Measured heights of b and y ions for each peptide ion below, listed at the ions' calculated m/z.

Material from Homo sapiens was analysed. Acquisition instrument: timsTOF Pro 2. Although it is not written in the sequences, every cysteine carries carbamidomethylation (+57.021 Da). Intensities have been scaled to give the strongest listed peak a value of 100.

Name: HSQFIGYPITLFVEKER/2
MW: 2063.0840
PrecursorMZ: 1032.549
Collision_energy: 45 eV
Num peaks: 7
613.309 75 b_5+
833.394 51 b_7+
1231.704 100 y_10+
1257.663 19 b_11+
1394.768 74 y_11+
1451.789 37 y_12+
1564.873 56 y_13+

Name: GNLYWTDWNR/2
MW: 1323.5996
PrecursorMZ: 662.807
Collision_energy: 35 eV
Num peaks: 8
285.156 85 b_3+
475.241 69 y_3+
590.268 23 y_4+
634.298 8 b_5+
691.316 50 y_5+
877.395 100 y_6+
1040.458 25 y_7+
1153.542 58 y_8+

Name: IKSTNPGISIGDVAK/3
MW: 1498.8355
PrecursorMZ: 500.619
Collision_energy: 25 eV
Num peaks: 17
218.150 54 y_2+
242.186 10 b_2+
245.137 23 y_5++
349.695 85 b_7++
430.266 42 b_4+
432.245 23 y_4+
478.774 60 y_10++
489.267 69 y_5+
544.309 27 b_5+
602.351 40 y_6+
641.362 40 b_6+
689.383 100 y_7+
693.883 22 y_14++
698.383 37 b_7+
802.467 25 y_8+
859.488 17 y_9+
898.499 49 b_9+